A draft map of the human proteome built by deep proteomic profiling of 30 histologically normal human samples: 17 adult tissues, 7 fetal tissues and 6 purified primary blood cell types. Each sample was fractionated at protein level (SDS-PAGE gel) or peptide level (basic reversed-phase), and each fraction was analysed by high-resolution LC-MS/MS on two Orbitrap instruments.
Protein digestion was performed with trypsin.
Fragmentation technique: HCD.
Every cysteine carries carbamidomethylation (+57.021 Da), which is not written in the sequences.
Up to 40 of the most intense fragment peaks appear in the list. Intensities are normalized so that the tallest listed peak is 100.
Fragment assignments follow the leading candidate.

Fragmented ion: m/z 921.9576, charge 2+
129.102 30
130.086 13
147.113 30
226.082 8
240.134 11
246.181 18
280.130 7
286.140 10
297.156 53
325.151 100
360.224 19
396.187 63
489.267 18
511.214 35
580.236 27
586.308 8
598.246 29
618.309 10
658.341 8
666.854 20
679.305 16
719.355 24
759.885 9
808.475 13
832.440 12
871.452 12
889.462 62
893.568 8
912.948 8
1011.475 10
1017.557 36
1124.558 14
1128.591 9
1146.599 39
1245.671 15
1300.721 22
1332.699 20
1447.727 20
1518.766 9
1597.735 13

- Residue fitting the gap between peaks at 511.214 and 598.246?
  The residue matching the gap of 87.032 is serine (S), residue mass 87.032.

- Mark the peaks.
  325.151 -> b3; 396.187 -> b4; 889.462 -> y8; 297.156 -> a3; 1146.599 -> y10; 1017.557 -> y9; 511.214 -> b5; 129.102 -> y1-18; 147.113 -> y1; 598.246 -> b6; 580.236 -> b6-18; 719.355 -> y6; 1447.727 -> y13; 666.854 -> y12(2+); 1332.699 -> y12; 360.224 -> y3; 246.181 -> y2; 489.267 -> y4; 679.305 -> b7-18; 1245.671 -> y11; 1124.558 -> b11; 130.086 -> y1-17; 1597.735 -> b15; 871.452 -> y8-18; 832.440 -> y7; 286.140 -> int. VAD; 618.309 -> y5; 1011.475 -> b10; 1518.766 -> y14; 1128.591 -> y10-18; 759.885 -> y14(2+); 226.082 -> b2; 658.341 -> y12-17(2+); 912.948 -> precursor-18(2+)

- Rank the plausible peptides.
  [-17.0265]-QNVADSVEKGLTEENVK (prob. 0.99)